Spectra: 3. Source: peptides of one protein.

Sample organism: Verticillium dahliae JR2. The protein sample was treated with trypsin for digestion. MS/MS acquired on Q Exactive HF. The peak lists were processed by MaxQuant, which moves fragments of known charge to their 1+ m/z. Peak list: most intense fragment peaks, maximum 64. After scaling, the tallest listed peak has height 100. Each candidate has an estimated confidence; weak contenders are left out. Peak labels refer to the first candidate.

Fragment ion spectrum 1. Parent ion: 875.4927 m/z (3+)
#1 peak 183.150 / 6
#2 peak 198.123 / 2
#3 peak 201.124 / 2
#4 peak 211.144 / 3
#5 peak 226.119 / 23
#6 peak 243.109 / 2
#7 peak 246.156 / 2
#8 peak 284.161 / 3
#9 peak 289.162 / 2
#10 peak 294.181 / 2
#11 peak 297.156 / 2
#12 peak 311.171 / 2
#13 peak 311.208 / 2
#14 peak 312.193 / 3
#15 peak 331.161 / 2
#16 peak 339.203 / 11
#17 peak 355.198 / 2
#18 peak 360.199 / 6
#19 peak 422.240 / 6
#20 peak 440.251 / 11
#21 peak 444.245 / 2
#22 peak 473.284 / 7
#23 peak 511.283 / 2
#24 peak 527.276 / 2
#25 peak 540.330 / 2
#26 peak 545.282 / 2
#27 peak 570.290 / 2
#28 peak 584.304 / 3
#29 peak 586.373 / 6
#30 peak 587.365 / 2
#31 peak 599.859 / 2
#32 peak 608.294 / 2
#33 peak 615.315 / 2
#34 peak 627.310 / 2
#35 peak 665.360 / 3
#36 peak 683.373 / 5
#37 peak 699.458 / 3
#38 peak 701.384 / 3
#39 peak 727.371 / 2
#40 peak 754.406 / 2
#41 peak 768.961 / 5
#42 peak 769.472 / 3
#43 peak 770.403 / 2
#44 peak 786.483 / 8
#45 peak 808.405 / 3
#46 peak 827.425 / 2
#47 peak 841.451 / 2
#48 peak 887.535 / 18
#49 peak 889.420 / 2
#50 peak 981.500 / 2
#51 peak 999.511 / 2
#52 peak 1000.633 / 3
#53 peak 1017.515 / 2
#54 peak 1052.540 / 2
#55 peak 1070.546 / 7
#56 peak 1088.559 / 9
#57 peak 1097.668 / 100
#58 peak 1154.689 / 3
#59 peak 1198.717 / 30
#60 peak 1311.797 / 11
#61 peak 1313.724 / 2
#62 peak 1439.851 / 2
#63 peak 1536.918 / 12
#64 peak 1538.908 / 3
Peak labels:
* 289.162 = y2
* 360.199 = y3
* 473.284 = y4
* 586.373 = y5
* 699.458 = y6
* 786.483 = y7
* 887.535 = y8
* 1097.668 = y10
* 1198.717 = y11
* 599.859 = y11 2+
* 1311.797 = y12
* 1439.851 = y13
* 1536.918 = y14
* 768.961 = y14 2+
* 201.124 = b2
* 444.245 = b5
* 701.384 = b8
* 1017.515 = b12
* 1088.559 = b13
* 540.330 = y10-H2O 2+
* 284.161 = b3-H2O
* 355.198 = b4-H2O
* 527.276 = b6-H2O
* 584.304 = b7-H2O
* 683.373 = b8-H2O
* 770.403 = b9-H2O
* 841.451 = b10-H2O
* 999.511 = b12-H2O
* 1070.546 = b13-H2O
* 183.150 = internal PI-CO
* 198.123 = internal PQ-CO
* 211.144 = internal PI
* 226.119 = internal PQ
* 294.181 = internal ITP-H2O
* 297.156 = internal APQ
* 312.193 = internal ITP
* 331.161 = internal STAA
* 339.203 = internal PQI
* 440.251 = internal PQIT
Possible peptides: {"LSTAATGVSASAAPQITPITSLLIANR": "high, 99%"}

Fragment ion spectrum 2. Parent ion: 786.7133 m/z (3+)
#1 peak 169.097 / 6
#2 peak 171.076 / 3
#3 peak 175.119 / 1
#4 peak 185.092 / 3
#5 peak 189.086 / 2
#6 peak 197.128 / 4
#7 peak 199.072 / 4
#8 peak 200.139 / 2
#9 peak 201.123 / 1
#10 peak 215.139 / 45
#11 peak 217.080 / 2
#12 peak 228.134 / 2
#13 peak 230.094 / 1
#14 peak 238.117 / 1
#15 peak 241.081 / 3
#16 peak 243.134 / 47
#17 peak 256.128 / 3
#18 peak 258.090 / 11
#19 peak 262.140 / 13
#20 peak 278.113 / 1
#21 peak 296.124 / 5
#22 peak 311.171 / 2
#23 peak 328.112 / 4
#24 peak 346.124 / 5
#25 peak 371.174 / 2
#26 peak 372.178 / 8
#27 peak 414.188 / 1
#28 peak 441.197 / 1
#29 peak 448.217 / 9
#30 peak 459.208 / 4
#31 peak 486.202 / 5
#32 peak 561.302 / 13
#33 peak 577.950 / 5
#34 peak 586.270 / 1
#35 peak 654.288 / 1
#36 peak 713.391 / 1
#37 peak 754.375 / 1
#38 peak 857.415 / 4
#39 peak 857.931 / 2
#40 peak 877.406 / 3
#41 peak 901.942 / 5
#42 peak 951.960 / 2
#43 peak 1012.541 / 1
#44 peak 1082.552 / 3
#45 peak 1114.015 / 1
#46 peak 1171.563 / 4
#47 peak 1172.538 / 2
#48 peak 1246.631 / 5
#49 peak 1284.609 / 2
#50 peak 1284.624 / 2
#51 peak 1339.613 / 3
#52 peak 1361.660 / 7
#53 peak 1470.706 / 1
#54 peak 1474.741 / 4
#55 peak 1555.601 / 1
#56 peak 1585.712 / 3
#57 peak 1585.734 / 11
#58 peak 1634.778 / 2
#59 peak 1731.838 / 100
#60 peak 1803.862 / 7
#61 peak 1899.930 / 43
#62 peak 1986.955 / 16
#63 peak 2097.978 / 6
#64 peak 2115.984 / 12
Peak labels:
* 262.140 = y2
* 448.217 = y3
* 561.302 = y4
* 1246.631 = y10
* 1361.660 = y11
* 1474.741 = y12
* 1634.778 = y13
* 1731.838 = y14
* 901.942 = y15 2+
* 1899.930 = y16
* 1986.955 = y17
* 2115.984 = y18
* 243.134 = b2
* 372.178 = b3
* 459.208 = b4
* 857.415 = y14-H2O 2+
* 2097.978 = y18-H2O
* 1114.015 = y19-H2O 2+
* 441.197 = b4-H2O
* 215.139 = a2
* 169.097 = internal PA
* 185.092 = internal SP
* 189.086 = internal ES-CO
* 199.072 = internal ES-H2O
* 217.080 = internal ES
* 230.094 = internal PC(+57.02)-CO
* 238.117 = internal SPA-H2O
* 256.128 = internal SPA
* 258.090 = internal PC(+57.02)
* 328.112 = internal EES-H2O
* 346.124 = internal EES
* 371.174 = internal PC(+57.02)L
* 486.202 = internal PC(+57.02)LD
* 654.288 = internal PAPC(+57.02)LD
Possible peptides: {"LEESPAPC(+57.02)LDEATRLDLWDK": "high, 99%"}

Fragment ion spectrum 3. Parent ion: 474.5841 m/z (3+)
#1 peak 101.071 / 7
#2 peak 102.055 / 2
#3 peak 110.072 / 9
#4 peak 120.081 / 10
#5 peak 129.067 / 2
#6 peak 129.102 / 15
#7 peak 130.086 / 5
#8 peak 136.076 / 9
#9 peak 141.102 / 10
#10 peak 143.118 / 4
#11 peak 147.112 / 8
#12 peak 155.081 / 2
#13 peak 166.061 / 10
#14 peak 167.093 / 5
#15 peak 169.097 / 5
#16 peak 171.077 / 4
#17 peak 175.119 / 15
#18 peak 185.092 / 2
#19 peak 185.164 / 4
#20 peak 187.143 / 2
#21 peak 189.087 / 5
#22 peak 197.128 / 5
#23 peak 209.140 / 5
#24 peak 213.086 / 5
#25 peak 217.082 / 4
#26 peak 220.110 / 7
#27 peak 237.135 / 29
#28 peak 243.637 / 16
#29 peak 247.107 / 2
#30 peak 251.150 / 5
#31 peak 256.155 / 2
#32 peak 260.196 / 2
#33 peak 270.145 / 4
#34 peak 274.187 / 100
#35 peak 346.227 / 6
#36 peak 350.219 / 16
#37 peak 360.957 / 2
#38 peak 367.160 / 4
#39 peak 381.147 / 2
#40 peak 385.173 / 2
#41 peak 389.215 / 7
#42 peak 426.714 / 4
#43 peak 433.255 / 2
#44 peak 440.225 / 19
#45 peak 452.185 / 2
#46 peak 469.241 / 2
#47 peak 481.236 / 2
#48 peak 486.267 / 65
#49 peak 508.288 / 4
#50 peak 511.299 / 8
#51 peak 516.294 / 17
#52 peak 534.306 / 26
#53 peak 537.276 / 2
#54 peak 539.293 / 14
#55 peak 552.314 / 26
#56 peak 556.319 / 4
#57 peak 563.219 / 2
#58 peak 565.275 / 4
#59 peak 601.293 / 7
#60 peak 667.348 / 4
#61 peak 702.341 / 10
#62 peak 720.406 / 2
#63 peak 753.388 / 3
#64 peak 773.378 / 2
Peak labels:
* 175.119 = y1
* 274.187 = y2
* 389.215 = y3
* 486.267 = y4
* 243.637 = y4 2+
* 601.293 = y5
* 702.341 = y6
* 773.378 = y7
* 237.135 = b2
* 350.219 = b3
* 552.314 = b5
* 720.406 = b7
* 469.241 = y4-NH3
* 426.714 = y8-H2O 2+
* 433.255 = b4-H2O
* 534.306 = b5-H2O
* 209.140 = a2
* 141.102 = internal PA-CO
* 169.097 = internal PA
* 185.092 = internal DP-CO
* 189.087 = internal TD-CO
* 213.086 = internal DP
* 217.082 = internal TD
* 251.150 = internal HL
* 270.145 = internal TPA
* 385.173 = internal PATD
* 110.072 = imm(H)
Possible peptides: {"VHLTTPATDPDVR": "high, 99%"}

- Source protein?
  Methylcrotonoyl-CoA carboxylase subunit alpha (BJF96_g6294, A0A2J8FHI3).

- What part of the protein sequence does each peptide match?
  LSTAATGVSASAAPQITPITSLLIANR (18-44), LEESPAPCLDEATRLDLWDK (272-291), VHLTTPATDPDVR (394-406).

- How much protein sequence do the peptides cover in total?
  The peptides cover 60 of the 726 residues, i.e. 8%.